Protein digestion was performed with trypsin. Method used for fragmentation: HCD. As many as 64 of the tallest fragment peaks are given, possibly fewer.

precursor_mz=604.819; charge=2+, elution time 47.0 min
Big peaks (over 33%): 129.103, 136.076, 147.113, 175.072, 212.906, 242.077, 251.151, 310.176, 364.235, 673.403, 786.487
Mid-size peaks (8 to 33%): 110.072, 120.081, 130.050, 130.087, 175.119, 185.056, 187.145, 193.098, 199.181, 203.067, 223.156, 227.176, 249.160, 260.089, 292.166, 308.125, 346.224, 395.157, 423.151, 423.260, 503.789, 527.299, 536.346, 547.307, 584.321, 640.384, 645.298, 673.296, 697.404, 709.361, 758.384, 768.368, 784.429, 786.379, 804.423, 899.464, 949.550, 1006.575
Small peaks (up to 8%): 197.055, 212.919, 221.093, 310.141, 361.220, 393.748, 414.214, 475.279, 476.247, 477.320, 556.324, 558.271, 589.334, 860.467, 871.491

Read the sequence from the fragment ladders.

Since the precursor at m/z 604.819 has charge 2+, its neutral mass is 1207.623 Da.

The y ions, taken from the C-terminus, build up from water plus a proton (19.018):
y1 147.113: +128.095 = K
y2 310.176: +163.063 = Y
y3 423.260: +113.084 = L/I
y4 536.346: +113.086 = L/I
y5 673.403: +137.057 = H
y6 786.487: +113.084 = L/I
y7 949.550: +163.063 = Y
y8 1006.575: +57.025 = G
The gap from the last y ion to the whole peptide (MH+) is 202.06, which corresponds to tentatively D + S, order unknown

From the N-terminus, the b series, with one proton (1.007) as its origin:
b2 203.067: +202.060 = tentatively A + M, or D + S, order unknown
b3 260.089: +57.022 = G
b4 423.151: +163.062 = Y
b6 673.296: +250.145 = tentatively H + L/I, order unknown
b7 786.379: +113.083 = L/I
b8 899.464: +113.085 = L/I
Step from the last b ion to MH+ less water: 291.16 = tentatively K + Y, order unknown

Result: [gap 202.060]GYLHLLYK, incomplete where a mass is shown. L = Leu or Ile.

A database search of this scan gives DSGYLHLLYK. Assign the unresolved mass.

The gap of 202.060 is DS, calculated 202.059.
The whole peptide comes to 1207.624 Da, against 1207.623 measured.

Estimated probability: 99%
Labelled peaks: 136.076: imm Y, 147.113: y1, 673.403: y5, 364.235: internal LHL, 310.176: y2, 129.103: y1-H2O, 175.072: a2, 786.487: y6, 242.077: b3-H2O, 251.151: internal LH, 130.087: y1-NH3, 786.379: b7, 185.056: b2-H2O, 110.072: imm H, 423.260: y3, 536.346: y4, 673.296: b6, 899.464: b8, 395.157: a4, 1006.575: y8, 527.299: internal YLHL, 193.098: internal GY-CO, 203.067: b2, 223.156: internal LH-CO, 503.789: y8++, 199.181: internal LL-CO, 260.089: b3, 227.176: internal LL, 308.125: internal SGY, 645.298: a6, 547.307: y9++, 423.151: b4, 758.384: a7, 949.550: y7, 768.368: b7-H2O, 292.166: y2-H2O, 475.279: y7++, 393.748: y6++, 477.320: internal LHLL, 414.214: internal YLH, 221.093: internal GY